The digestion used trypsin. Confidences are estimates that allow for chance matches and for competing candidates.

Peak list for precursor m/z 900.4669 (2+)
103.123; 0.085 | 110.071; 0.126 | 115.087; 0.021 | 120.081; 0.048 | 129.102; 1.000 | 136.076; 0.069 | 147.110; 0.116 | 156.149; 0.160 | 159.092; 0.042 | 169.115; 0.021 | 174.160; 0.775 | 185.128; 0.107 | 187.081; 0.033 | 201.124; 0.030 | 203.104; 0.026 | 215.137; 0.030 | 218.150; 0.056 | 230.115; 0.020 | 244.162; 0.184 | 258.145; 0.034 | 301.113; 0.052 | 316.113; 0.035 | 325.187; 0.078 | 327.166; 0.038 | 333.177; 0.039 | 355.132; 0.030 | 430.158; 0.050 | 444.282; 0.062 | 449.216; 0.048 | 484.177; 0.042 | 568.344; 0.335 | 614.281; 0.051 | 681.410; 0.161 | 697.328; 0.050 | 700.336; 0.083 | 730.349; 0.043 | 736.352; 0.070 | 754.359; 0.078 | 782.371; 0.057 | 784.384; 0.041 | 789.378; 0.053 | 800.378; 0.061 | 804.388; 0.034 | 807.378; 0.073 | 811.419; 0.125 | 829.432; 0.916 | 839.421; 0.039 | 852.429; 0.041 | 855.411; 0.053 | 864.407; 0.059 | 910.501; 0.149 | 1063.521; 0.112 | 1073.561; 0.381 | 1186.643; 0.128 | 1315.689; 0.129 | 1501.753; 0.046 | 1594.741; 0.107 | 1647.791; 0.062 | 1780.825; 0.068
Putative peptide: IANGEEIYNDLPNLPK
Est. probability: 90%
Elemental formula: C80H126N20O27
Precursor error: +5.1 ppm
Explained intensity: 40%
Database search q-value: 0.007
Peak identities:
mz,ion
129.102,y1-18
136.076,immonium Y
185.128,b2
244.162,y2
301.113,NGE internal
316.113,GEE internal
325.187,LPN internal
430.158,NGEE internal
568.344,y5
614.281,b6
910.501,y8
1073.561,y9
1186.643,y10
1315.689,y11
1501.753,y13